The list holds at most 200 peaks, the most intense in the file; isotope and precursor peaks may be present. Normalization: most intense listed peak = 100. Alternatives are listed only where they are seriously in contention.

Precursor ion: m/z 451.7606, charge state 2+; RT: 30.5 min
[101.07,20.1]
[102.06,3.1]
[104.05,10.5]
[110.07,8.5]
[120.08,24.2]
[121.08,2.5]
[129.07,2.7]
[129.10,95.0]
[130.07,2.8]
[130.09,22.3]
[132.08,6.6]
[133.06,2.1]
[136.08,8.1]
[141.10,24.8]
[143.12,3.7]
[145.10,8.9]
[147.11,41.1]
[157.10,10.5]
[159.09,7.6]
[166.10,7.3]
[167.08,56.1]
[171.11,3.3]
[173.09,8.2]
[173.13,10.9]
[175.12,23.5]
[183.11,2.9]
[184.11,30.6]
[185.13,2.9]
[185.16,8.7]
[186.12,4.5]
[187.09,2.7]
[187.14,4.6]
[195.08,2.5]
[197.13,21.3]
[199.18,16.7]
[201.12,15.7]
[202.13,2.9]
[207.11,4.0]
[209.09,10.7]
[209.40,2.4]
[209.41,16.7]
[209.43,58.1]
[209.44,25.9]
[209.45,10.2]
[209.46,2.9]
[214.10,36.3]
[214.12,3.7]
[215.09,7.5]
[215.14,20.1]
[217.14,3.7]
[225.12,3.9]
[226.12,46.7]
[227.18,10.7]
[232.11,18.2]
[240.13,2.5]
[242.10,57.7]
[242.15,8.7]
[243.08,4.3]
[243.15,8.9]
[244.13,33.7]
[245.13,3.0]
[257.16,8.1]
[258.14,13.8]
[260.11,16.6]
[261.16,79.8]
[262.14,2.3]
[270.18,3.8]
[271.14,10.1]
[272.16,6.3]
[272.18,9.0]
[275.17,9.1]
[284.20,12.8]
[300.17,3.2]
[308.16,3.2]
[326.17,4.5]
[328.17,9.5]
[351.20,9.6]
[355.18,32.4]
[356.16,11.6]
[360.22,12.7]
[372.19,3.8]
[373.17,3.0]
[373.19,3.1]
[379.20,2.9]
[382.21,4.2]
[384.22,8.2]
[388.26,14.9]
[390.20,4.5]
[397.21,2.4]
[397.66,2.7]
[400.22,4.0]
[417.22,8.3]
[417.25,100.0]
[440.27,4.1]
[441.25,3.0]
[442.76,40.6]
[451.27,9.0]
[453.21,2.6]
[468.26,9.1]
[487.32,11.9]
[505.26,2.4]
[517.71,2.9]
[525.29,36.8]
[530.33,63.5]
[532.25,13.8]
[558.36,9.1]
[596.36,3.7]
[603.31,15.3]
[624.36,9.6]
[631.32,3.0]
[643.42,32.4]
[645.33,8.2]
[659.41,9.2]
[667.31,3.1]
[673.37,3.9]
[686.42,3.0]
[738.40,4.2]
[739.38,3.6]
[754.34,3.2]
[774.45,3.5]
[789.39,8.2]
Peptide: QMIIGVNK (almost certain)
Modifications: none
Elemental formula: C39H71N11O11S
Monoisotopic mass: 901.5055 Da
Intensity explained: 52%
Backbone bonds with an ion: 7 of 7
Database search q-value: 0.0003
Observed mass: 901.507 Da
Fragment annotation:
* 101.07 = a1+
* 104.05 = imm(M)
* 129.10 = y1-H2O+
* 130.09 = y1-NH3+
* 143.12 = int(IG-CO)
* 147.11 = y1+
* 157.10 = int(GV)
* 171.11 = int(IG)
* 186.12 = int(VN-CO)
* 199.18 = int(II-CO)
* 214.12 = int(VN)
* 217.14 = int(MI-CO)
* 227.18 = int(II)
* 232.11 = a2+
* 242.10 = b2-H2O+
* 243.08 = b2-NH3+
* 243.15 = y2-H2O+
* 244.13 = y2-NH3+
* 245.13 = int(MI)
* 260.11 = b2+
* 261.16 = y2+
* 270.18 = int(IGV)
* 271.14 = int(GVN)
* 284.20 = int(IIG)
* 355.18 = b3-H2O+
* 356.16 = b3-NH3+
* 360.22 = y3+
* 384.22 = int(IGVN)
* 400.22 = y4-NH3+
* 417.25 = y4+
* 442.76 = p-H2O++
* 468.26 = b4-H2O+
* 525.29 = b5-H2O+
* 530.33 = y5+
* 624.36 = b6-H2O+
* 643.42 = y6+
* 738.40 = b7-H2O+
* 739.38 = b7-NH3+
* 774.45 = y7+

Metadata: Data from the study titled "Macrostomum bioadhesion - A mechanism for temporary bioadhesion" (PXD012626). The sample is from Macrostomum lignano. Recorded for this sample: strain: DV1; material: tail tissue; extract: deglycosylated. Proteolysis was carried out with trypsin. Fragmentation: HCD; instrument: Q Exactive.